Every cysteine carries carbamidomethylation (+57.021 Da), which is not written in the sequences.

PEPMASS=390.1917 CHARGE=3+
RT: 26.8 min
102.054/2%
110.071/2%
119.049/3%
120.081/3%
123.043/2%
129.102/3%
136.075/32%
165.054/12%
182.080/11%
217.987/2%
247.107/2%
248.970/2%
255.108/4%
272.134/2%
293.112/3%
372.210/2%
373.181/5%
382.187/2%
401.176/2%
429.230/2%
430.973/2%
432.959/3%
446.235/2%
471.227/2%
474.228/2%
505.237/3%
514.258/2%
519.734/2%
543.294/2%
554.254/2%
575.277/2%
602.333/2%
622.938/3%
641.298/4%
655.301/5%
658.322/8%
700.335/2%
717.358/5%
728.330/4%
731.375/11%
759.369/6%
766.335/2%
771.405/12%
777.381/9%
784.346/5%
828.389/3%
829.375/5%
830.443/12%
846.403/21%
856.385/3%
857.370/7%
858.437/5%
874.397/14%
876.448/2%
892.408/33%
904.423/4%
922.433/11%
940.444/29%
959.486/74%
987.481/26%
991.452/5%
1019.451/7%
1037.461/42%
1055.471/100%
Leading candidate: LDRETRSEY [0.99]
Modified residues: none; Formula: C48H77N15O19; Calculated mass: 1167.5520 Da; Explained intensity: 64%; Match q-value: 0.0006; Neutral mass: 1167.553 Da
Peak labels:
- immonium E, 102.054
- immonium Y, 136.075
- y1, 182.080
- int DR, 272.134
- y2-18, 293.112
- int RSE, 373.181
- int DRE, 401.176
- int ETRS, 474.228
- b4, 514.258
- int RETR, 543.294
- y4, 554.254
- y5, 655.301
- y6-18, 766.335
- b6, 771.405
- y6, 784.346
- a7, 830.443
- b7, 858.437
- y7-18, 922.433
- y7, 940.444
- a8, 959.486
- b8, 987.481
- y8-18, 1037.461
- y8, 1055.471

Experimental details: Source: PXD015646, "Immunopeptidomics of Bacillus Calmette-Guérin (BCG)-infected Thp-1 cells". The sample: organism: Homo sapiens infected with Mycobacterium bovis BCG; strain: THP-1; material: macrophage-like cells (PMA-differentiated); treatment: infection with BCG-GFP; extract: HLA class I-bound peptides (W6/32 immunoprecipitation); fraction: pooled even HPLC fractions. Take into account that no protease digestion was applied to these peptides. Spectra were acquired on Orbitrap Fusion Lumos.